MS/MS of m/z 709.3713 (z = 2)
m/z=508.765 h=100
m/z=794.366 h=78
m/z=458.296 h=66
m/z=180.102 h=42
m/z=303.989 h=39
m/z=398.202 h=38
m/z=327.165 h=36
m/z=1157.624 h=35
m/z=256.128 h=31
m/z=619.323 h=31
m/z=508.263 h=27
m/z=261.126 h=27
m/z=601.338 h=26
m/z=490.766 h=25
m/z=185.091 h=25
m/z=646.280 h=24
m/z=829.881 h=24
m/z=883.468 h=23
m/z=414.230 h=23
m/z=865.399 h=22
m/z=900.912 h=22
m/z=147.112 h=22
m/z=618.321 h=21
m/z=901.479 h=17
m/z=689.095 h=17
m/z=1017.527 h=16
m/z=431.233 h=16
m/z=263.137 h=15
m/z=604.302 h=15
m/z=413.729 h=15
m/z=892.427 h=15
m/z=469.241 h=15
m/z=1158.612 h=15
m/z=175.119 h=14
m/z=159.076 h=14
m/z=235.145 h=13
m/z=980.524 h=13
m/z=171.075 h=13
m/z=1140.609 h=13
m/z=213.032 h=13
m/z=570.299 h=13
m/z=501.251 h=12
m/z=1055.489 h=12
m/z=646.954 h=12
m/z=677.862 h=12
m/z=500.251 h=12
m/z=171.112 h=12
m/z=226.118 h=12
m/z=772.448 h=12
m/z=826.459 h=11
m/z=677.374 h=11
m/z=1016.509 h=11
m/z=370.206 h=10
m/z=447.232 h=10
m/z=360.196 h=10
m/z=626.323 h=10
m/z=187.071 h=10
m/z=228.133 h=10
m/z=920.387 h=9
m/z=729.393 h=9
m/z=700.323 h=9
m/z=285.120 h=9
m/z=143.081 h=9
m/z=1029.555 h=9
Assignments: 147.112 y1, 261.126 b2, 458.296 y4, 570.299 y10-H2O++, 646.280 b5, 677.374 precursor-CH4SO++, 772.448 y7, 1029.555 y9
Peptide: IM(ox)QQETNVPTLK (0.90)
Modifications: oxidation on M2
Chemical formula: C60H104N16O21S
Precursor error: -0.2 ppm
Matched intensity: 14%
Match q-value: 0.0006
Neutral mass: 1416.728 Da
Order not shown by the fragments: I1-M2, Q4-E5, T6-V8, P9-L11

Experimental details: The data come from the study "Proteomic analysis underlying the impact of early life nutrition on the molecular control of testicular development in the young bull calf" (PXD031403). The sample was taken from Bos taurus. Experimental condition: material: testes parenchyma. The proteins underwent trypsin digestion. For these measurements the instrument was Q Exactive and fragmentation was done by HCD.